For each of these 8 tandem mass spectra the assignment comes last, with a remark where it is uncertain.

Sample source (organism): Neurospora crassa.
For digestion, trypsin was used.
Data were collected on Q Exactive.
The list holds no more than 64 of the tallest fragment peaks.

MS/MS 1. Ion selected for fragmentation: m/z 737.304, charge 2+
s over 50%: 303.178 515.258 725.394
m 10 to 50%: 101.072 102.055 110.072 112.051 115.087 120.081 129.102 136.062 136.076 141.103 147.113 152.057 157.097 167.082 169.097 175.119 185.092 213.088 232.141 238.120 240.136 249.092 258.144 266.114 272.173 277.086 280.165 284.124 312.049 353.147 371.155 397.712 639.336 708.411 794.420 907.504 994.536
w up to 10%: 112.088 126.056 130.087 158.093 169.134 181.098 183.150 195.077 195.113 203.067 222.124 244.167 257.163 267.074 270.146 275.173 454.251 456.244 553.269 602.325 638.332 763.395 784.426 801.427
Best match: S(ph)VDSLS(ph)PIPDAGR [confident, 99%]
Matched intensity: 44%; Observed mass: 1472.593 Da
Peak identities: y1 +R at 175.119, y2 +G at 232.141, y3 +A at 303.178, y5 +PD at 515.258, y7 +PI at 725.394, b2 +S(ph)V at 267.074, y1-NH3 at 158.093, y8-H3PO4 at 794.420, y8-H3PO4²⁺ at 397.712, y9-H3PO4 at 907.504, y9-H3PO4²⁺ at 454.251, y10-H3PO4 at 994.536, b2-H3PO4 at 169.097, b3-H3PO4 at 284.124, b4-H3PO4 at 371.155, internal PD-CO at 185.092, internal DS at 203.067, internal PD at 213.088, imm R-NH3 at 112.088

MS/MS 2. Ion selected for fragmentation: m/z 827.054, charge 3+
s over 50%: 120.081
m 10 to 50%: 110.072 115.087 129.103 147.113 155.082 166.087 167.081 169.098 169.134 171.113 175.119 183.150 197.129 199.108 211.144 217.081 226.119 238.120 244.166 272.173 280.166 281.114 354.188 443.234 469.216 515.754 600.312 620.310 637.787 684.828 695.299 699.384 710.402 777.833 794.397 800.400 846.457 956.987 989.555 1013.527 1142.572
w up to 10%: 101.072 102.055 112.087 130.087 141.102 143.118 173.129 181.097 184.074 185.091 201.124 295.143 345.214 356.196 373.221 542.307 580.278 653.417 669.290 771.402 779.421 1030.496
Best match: RNT(ph)DLRDSIADEPAEETLPTR [probable, 85%]
Matched intensity: 23%; Observed mass: 2478.140 Da
Peak identities: y1 +R at 175.119, y3 +PT at 373.221, y9 at 1013.527, y10 +E at 1142.572, y17²⁺ at 956.987, y3-NH3 at 356.196, b3-H3PO4 at 354.188, b4-H3PO4 at 469.216, b11-H3PO4²⁺ at 620.310, b12-H3PO4²⁺ at 684.828, p-H3PO4³⁺ at 794.397, imm E at 102.055, imm R-NH3 at 112.087

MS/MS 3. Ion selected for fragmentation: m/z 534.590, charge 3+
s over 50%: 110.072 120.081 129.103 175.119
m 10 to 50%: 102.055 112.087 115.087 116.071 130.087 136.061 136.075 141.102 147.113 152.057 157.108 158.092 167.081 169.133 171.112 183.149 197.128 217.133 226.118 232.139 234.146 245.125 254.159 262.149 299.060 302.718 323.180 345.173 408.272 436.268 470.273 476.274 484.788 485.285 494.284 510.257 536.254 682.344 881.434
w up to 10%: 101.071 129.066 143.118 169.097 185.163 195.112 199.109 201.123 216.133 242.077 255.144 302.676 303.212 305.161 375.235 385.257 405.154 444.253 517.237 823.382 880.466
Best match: LGIRNS(ph)EEIFESK [probable, 90%]
Matched intensity: 31%; Observed mass: 1600.748 Da
Peak identities: y1 +K at 147.113, y2 +S at 234.146, y4 +FE at 510.257, y7 +EEI at 881.434, b2 +LG at 171.112, y1-H2O at 129.103, y1-NH3 at 130.087, y2-H2O at 216.133, y3-H2O at 345.173, a2 at 143.118, imm E at 102.055, imm R-NH3 at 112.087, imm F at 120.081

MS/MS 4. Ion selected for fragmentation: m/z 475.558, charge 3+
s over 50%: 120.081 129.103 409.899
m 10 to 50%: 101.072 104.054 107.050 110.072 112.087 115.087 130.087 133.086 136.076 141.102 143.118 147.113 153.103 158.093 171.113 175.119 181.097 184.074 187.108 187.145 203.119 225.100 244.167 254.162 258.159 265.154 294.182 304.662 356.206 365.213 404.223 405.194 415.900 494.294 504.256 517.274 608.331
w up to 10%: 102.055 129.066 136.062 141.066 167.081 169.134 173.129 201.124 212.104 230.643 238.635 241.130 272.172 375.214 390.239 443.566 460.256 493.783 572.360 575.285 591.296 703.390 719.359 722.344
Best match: TRT(ph)YSQNSLFK [possible, 50%] / TRTYS(ph)QNSLFK [possible, 45%]
Observed mass: 1423.652 Da
Peak identities (top candidate): y1 +K at 147.113, y2 +F at 294.182, y4 +SL at 494.294, y5 +N at 608.331, b2 +TR at 258.159, y1-H2O at 129.103, y1-NH3 at 130.087, y3-NH3 at 390.239, b2-NH3 at 241.130, b4-H3PO4 at 504.256, b5-H3PO4 at 591.296, b6-H3PO4 at 719.359, imm Q at 101.072, imm R-NH3 at 112.087, imm F at 120.081, imm Y at 136.076

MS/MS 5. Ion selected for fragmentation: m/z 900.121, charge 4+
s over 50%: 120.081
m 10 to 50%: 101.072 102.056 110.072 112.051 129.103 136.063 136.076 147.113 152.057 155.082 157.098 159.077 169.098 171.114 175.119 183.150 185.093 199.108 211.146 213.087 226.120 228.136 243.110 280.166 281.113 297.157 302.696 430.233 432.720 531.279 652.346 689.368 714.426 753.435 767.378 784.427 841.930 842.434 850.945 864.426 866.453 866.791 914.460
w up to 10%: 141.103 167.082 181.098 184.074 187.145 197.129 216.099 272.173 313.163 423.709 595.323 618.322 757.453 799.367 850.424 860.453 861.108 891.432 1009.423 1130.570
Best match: RKPTSADSEDEDEDDDDGGLTIEY(ph)PDGPPPER [unlikely, 15%] / RKPTS(ph)ADSEDEDEDDDDGGLTIEYPDGPPPER [unlikely, 15%] / RKPTSADS(ph)EDEDEDDDDGGLTIEYPDGPPPER [unlikely, 15%] / RKPT(ph)SADSEDEDEDDDDGGLTIEYPDGPPPER [unlikely, 10%]
Observed mass: 3596.455 Da
Peak identities (top candidate): y1 +R at 175.119, y5 at 595.323, y6 +G at 652.346, y7 +D at 767.378, y8 +P at 864.426, y8²⁺ at 432.720, y31⁴⁺ at 861.108, y8-H2O²⁺ at 423.709, imm E at 102.056, imm Y at 136.076

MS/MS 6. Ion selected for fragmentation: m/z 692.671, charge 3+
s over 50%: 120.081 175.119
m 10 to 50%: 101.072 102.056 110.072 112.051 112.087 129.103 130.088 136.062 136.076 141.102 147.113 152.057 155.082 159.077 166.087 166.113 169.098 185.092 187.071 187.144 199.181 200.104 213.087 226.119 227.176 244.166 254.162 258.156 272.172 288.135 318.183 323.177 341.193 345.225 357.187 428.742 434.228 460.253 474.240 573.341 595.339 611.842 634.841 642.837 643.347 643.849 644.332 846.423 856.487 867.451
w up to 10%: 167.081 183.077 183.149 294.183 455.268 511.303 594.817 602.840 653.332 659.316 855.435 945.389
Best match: RTT(ph)PPQDSVASPDISSLPK [probable, 85%]
Matched intensity: 16%; Observed mass: 2074.991 Da
Peak identities: y1 +K at 147.113, y2 +P at 244.166, y8 at 856.487, y8²⁺ at 428.742, b2 +RT at 258.156, y1-H2O at 129.103, y1-NH3 at 130.088, b3-H3PO4 at 341.193, b8-H2O at 945.389, imm Q at 101.072, imm R-NH3 at 112.087

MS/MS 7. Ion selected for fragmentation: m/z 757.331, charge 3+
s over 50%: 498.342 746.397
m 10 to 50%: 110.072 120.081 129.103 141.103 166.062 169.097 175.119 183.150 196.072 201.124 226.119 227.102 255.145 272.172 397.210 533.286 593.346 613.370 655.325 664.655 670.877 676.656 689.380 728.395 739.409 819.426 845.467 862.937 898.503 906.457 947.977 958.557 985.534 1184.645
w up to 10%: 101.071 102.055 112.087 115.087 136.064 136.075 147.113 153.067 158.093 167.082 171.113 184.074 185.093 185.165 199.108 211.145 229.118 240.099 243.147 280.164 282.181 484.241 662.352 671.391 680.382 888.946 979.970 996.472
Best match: GSS(ph)M(ox)SSC(cam)HRPELVGGVFNPR [possible, 50%] / GS(ph)SM(ox)SSC(cam)HRPELVGGVFNPR [possible, 45%]
Observed mass: 2268.971 Da
Peak identities (top candidate): y1 +R at 175.119, y2 +P at 272.172, y4 +FN at 533.286, y6 +GV at 689.380, y7 +G at 746.397, y8 +V at 845.467, y9 +L at 958.557, y11 +PE at 1184.645, y12²⁺ +R at 670.877, y13²⁺ +H at 739.409, y14²⁺ +C(cam) at 819.426, y15²⁺ +S at 862.937, y16²⁺ +S at 906.457, y17²⁺ +M(ox) at 979.970, y1-NH3 at 158.093, y2-NH3 at 255.145, y17-CH4SO²⁺ at 947.977, imm E at 102.055, imm H at 110.072, imm R-NH3 at 112.087, imm F at 120.081

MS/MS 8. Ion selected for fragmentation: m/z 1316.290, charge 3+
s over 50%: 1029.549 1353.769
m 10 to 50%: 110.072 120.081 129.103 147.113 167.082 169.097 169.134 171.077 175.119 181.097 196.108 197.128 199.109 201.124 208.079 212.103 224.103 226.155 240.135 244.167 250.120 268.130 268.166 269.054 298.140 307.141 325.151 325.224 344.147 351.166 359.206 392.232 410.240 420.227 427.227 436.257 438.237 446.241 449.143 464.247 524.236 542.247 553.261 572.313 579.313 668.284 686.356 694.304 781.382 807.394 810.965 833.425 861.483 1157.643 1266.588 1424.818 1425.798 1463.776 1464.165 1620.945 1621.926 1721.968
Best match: TS(ph)PTIDDIVTQLEDEEEDDTPVAPVKPVFNNVPSR [likely, 80%] / T(ph)SPTIDDIVTQLEDEEEDDTPVAPVKPVFNNVPSR [unlikely, 5%]
Observed mass: 3945.848 Da
Peak identities (top candidate): y1 +R at 175.119, y3 +PS at 359.206, y5 +NV at 572.313, y6 +N at 686.356, y7 +F at 833.425, y9 +PV at 1029.549, y10 +K at 1157.643, y12 +PV at 1353.769, y13 +A at 1424.818, y15 +PV at 1620.945, y15²⁺ at 810.965, y16 +T at 1721.968, y16²⁺ at 861.483, b2 +TS(ph) at 269.054, b2-H3PO4 at 171.077, b3-H3PO4 at 268.130, b4-H2O at 449.143, internal PVA at 268.166, internal PVK at 325.224, internal IDD at 344.147, internal PTIDD at 542.247, imm F at 120.081